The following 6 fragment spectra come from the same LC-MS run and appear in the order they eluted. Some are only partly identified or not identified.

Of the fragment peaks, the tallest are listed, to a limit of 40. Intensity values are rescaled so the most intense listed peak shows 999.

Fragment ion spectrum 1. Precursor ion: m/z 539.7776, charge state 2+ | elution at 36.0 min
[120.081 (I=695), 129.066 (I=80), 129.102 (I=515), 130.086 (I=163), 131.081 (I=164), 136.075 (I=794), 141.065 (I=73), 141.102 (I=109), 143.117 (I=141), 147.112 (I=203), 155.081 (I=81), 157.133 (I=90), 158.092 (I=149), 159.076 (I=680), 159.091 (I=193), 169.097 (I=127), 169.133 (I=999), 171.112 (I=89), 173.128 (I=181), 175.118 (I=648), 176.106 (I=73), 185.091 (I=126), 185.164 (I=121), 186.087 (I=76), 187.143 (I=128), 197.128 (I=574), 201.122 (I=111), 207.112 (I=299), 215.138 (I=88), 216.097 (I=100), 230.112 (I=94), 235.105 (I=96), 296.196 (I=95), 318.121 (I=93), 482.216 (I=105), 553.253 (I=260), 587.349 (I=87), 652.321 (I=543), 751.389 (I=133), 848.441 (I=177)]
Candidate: TGAPVVAFC(+57.02)R isolated at M+1
Certainty: 99%
Alternative assignments: none found
Matched intensity: 41%
Annotated peaks: 120.081 -> imm. F | 131.081 -> a2 | 141.065 -> b2-H2O | 158.092 -> y1-NH3 | 159.076 -> b2 | 175.118 -> y1 | 230.112 -> b3 | 296.196 -> int. PVV | 318.121 -> y2-NH3 | 482.216 -> y3 | 553.253 -> y4 | 652.321 -> y5 | 751.389 -> y6 | 848.441 -> y7

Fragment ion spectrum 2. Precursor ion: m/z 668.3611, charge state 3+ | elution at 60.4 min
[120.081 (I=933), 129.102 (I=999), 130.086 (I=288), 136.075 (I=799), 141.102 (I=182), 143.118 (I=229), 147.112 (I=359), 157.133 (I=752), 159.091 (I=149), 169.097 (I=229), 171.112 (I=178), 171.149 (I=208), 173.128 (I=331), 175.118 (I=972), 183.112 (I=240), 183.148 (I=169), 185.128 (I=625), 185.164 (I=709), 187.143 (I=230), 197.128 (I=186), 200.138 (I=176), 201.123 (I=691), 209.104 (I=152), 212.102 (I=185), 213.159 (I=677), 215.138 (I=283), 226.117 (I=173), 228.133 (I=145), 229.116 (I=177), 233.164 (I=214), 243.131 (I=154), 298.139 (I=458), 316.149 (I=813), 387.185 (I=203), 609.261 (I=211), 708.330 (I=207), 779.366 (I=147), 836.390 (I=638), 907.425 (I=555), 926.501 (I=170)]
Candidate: LAIENDVHAIGVSSLAAGHK isolated at M+1
Certainty: 60%
Alternative assignments: none of these, probability 40%
Annotated peaks: 129.102 -> y1-H2O | 130.086 -> y1-NH3 | 147.112 -> y1 | 157.133 -> a2 | 185.128 -> b2 | 926.501 -> y10

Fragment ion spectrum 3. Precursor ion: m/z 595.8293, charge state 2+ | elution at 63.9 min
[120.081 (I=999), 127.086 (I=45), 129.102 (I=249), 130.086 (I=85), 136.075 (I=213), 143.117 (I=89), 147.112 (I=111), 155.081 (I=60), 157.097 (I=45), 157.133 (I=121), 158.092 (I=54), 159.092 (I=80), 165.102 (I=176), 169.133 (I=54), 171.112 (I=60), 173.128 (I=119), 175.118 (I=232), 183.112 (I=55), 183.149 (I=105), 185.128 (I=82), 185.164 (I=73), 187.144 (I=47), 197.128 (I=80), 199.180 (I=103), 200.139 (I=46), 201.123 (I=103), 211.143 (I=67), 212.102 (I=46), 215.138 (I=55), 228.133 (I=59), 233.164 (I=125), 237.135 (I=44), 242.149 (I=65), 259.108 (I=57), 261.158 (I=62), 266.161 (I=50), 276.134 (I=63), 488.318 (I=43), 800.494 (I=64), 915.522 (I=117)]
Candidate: FQDALQLVTR
Certainty: 40%
Alternative assignments: none of these, probability 60%
Annotated peaks: 120.081 -> imm. F | 158.092 -> y1-NH3 | 175.118 -> y1 | 259.108 -> b2-NH3 | 276.134 -> b2 | 488.318 -> y4 | 800.494 -> y7 | 915.522 -> y8

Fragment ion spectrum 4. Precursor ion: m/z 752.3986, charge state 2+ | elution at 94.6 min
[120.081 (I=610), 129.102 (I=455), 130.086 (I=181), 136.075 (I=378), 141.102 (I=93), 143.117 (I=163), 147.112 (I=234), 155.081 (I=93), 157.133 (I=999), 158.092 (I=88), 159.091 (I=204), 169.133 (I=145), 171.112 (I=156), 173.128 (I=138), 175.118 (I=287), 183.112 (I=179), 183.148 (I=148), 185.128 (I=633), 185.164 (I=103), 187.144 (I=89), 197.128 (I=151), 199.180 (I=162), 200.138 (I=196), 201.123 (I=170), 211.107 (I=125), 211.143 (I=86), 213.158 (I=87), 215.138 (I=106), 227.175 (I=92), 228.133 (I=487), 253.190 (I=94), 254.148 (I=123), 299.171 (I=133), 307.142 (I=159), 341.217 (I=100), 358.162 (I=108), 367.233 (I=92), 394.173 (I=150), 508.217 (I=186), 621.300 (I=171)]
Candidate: AIINLDEIINSC(+57.02)K isolated at M+1
Certainty: 98%
Alternative assignments: none found
Matched intensity: 40%
Annotated peaks: 129.102 -> y1-H2O | 130.086 -> y1-NH3 | 147.112 -> y1 | 157.133 -> a2 | 185.128 -> b2 | 307.142 -> y2 | 341.217 -> int. IIN | 358.162 -> int. LDE | 394.173 -> y3 | 508.217 -> y4 | 621.300 -> y5

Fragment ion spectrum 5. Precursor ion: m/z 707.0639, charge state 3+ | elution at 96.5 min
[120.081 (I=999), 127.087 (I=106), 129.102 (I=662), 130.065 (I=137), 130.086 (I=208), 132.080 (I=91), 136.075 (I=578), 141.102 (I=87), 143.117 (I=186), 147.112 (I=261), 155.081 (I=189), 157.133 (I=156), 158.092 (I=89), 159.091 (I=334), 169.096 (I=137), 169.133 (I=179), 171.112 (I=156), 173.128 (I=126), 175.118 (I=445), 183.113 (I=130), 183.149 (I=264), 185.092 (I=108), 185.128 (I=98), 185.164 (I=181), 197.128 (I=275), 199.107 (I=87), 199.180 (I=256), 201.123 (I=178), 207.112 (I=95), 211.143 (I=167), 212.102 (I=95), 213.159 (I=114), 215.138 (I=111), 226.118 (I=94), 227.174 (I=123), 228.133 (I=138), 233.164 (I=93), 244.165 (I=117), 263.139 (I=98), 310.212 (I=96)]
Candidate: SKQFDVLVIGGGPGGYIAAIR isolated at M+1
Certainty: 35%
Alternative assignments: LQPEGLEAAVLDRNRPGRK, probability 15%; none of these, probability 50%
The evidence is split between these peptides.
Annotated peaks (best match): 120.081 -> imm. F | 136.075 -> imm. Y | 158.092 -> y1-NH3 | 175.118 -> y1 | 199.107 -> b2-NH3 | 212.102 -> int. GGP | 228.133 -> int. IGG

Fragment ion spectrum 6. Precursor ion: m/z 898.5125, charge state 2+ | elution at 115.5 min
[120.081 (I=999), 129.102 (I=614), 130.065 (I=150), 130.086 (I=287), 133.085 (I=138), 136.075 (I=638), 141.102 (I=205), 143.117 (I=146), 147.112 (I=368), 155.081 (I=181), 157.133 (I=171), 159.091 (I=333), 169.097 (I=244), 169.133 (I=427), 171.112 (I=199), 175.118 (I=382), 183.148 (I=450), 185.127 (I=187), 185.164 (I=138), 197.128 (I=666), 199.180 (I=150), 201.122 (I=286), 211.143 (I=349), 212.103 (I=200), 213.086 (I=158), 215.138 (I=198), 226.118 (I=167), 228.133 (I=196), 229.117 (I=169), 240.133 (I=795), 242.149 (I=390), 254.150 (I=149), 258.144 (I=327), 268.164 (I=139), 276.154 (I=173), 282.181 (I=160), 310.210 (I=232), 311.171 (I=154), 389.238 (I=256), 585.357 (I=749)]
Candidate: ASVLQLADELGIPVIEK isolated at M+1
Certainty: 60%
Alternative assignments: none of these, probability 40%
Annotated peaks: 129.102 -> y1-H2O | 130.086 -> y1-NH3 | 147.112 -> y1 | 240.133 -> b3-H2O | 258.144 -> b3 | 268.164 -> int. GIP | 276.154 -> y2 | 310.210 -> int. IPV | 389.238 -> y3 | 585.357 -> y5

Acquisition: Long-term metaproteomics, resolved with metagenomes, was combined with ex situ kinetic tests to study the ecophysiology of a nitrous oxide (N2O)-emitting wastewater treatment plant community across seasons. The aim was to find the environmental and operational triggers of nitrification imbalance that lead to N2O emissions. Runs are activated sludge biomass samples collected over time. Sample details: organism: wastewater treatment plant microbial community; extract: total protein, tryptic peptides. Peptides were produced with trypsin as the protease. Instrument and fragmentation method: Q Exactive Plus, HCD.